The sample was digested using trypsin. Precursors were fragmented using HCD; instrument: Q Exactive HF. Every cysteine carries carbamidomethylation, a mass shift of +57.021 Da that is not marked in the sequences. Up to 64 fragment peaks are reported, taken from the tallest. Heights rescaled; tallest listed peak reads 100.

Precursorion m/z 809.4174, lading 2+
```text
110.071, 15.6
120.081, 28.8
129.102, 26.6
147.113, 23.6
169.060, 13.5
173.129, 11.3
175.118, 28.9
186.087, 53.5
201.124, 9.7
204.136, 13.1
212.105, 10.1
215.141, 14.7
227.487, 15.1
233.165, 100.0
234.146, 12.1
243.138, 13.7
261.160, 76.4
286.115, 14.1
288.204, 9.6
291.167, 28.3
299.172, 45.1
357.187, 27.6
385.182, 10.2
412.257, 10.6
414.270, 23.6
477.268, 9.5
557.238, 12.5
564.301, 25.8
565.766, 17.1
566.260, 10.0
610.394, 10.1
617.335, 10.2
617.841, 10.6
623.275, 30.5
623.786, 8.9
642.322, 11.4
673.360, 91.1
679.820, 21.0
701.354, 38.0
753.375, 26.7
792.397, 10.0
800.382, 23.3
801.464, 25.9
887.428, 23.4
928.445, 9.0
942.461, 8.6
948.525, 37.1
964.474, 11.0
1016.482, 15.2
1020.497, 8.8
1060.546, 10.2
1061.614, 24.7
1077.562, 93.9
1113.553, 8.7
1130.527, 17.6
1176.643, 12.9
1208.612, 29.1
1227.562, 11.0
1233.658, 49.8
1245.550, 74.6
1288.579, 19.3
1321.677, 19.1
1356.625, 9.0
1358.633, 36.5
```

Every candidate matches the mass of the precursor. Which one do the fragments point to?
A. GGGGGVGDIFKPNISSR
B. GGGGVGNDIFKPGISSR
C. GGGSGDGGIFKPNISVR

A fits best. b and y ions matched: 11 for A, 4 for B and 1 for C.

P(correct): 0.99
Annotation: y6+ at 673.360 | y11+ at 1233.658 | y8+ at 948.525 | y1+ at 175.118 | F immonium at 120.081 | a6+ at 357.187 | y7+ at 801.464 | y9+ at 1061.614 | b5+ at 286.115 | y10+ at 1176.643 | b8+ at 557.238 | y11++ M+1 at 617.841 | y11++ at 617.335 | b6+ at 385.182 | b11-NH3+ at 928.445